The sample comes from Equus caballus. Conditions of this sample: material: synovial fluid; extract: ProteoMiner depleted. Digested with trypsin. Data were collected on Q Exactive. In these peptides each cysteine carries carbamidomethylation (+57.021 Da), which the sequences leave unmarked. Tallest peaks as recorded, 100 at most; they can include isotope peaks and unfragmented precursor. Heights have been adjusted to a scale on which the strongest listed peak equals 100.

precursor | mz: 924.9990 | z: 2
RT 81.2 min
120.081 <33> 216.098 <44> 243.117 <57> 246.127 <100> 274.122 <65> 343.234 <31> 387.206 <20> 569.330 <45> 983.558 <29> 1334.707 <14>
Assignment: CLIKGFFPLGFPEPVK
Confidence in the match: strong
Modified residues: only the fixed ones
Monoisotopic mass: 1848.0008 Da
Share of listed intensity explained: 77%
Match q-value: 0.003
Termini: one end was not made by the enzyme
Stretches of unproven order: C1-L2, G5-F7, P8-F11, P12-E13, P14-K16
Assigned peaks: y3 = 343.234, y5 = 569.330, y9 = 983.558, y12 = 1334.707, b2 = 274.122, b3 = 387.206, a2 = 246.127, F immonium = 120.081